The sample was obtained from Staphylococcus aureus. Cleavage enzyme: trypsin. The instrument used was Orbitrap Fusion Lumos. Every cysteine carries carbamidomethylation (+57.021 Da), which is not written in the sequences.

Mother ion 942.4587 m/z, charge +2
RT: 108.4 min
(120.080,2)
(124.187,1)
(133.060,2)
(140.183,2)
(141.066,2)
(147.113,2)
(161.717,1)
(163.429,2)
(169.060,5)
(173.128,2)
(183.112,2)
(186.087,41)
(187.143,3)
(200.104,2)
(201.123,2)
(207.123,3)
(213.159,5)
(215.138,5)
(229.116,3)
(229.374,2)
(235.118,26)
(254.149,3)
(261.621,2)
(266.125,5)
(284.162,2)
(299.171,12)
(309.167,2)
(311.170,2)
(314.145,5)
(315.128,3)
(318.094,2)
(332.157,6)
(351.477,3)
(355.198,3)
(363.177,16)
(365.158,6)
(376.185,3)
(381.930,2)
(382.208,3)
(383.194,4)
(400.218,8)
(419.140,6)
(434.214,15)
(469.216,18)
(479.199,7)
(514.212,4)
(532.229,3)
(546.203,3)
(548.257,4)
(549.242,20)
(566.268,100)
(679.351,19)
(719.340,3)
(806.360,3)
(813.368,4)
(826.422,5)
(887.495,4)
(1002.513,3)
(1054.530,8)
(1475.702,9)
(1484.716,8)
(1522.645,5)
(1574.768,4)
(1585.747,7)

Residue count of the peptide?
17 residues long.

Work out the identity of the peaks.
- 133.060: y(1) +N
- 332.157: y(3) +QA
- 469.216: y(4) +H
- 566.268: y(5) +P
- 679.351: y(6) +I
- 826.422: y(7) +F
- 1054.530: y(9) +DL
- 1484.716: y(13)
- 1585.747: y(14) +T
- 186.087: b(2) +AN
- 299.171: b(3) +L
- 400.218: b(4) +T
- 314.145: y(3)-H2O
- 315.128: y(3)-NH3
- 549.242: y(5)-NH3
- 169.060: b(2)-NH3
- 382.208: b(4)-H2O
- 383.194: b(4)-NH3
- 813.368: b(8)-NH3
- 187.143: internal LT-CO
- 200.104: internal QA
- 201.123: internal DI-CO
- 207.123: internal PH-CO
- 215.138: internal LT
- 229.116: internal DI
- 235.118: internal PH
- 266.125: internal HQ
- 318.094: internal SDD
- 363.177: internal PHQ
- 376.185: internal DLF
- 419.140: internal TSDD
- 434.214: internal PHQA
- 120.080: immonium F

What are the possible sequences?
ANLTSDDIDLFIPHQAN (confidence 99%)

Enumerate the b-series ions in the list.
b2, b3 and b4.